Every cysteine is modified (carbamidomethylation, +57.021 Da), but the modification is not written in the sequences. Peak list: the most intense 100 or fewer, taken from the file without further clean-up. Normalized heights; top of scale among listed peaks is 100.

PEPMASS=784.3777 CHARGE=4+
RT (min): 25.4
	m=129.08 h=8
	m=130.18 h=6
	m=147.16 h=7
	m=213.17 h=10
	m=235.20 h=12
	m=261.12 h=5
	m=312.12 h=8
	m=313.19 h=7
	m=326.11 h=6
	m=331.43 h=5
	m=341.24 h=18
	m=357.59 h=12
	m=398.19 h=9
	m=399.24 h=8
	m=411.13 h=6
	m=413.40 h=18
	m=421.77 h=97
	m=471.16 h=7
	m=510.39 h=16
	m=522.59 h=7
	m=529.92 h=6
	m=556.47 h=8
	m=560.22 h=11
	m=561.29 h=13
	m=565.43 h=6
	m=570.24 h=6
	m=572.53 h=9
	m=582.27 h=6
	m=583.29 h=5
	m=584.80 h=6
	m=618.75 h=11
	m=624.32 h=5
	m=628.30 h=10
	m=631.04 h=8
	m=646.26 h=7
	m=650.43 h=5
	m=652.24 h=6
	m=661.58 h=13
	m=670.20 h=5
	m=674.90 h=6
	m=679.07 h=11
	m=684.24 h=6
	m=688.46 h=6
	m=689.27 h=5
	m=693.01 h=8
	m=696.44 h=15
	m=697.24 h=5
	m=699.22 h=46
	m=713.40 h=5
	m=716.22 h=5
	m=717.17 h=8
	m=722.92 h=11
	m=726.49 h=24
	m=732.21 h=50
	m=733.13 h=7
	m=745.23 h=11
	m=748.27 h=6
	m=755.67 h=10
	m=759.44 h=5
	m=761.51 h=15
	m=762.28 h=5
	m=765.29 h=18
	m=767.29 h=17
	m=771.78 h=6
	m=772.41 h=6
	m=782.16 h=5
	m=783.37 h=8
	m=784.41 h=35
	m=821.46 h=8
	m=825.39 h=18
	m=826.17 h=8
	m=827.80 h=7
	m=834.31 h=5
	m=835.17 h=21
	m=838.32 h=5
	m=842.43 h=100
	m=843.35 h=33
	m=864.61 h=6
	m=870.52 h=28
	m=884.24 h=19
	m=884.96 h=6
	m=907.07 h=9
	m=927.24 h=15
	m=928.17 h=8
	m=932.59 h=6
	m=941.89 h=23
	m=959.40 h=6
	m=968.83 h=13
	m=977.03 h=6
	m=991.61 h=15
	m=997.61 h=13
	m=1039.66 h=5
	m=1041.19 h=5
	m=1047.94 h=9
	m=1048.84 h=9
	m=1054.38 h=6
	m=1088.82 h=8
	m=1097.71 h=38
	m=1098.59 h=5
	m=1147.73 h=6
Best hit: [Gln->pyro-Glu]-QTGAGEPHPGNKAEGKPQDPDVVPGKGGGQNQ
Probability correct: 0.99
Elemental formula: C131H204N42O48
Error: +0.1 ppm
Explained intensity: 43%
Bond coverage: 14 of 31
Measured neutral mass: 3133.482 Da
Matched peaks: y1 (147.16), y2 (261.12), y6 (560.22), y7 (688.46), y8 (745.23), y9 (842.43), y9^2 (421.77), y26^3 (870.52), b2 (213.17), b4 (341.24), b5 (398.19), b7 (624.32), b8 (761.51), b21^2 (1047.94), b21^3 (699.22), b22^2 (1097.71), b22^3 (732.21), b23^3 (765.29), b6-17 (510.39), y9 isotope (843.35)

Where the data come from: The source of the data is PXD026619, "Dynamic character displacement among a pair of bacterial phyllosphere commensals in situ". The study covers Rhizobium sp. Leaf68 and Sphingomonas sp. Leaf257. The digesting enzyme was trypsin. Fragmentation by HCD; spectra measured on Orbitrap Fusion. Fragment masses are of low resolution, good to about 0.5 m/z.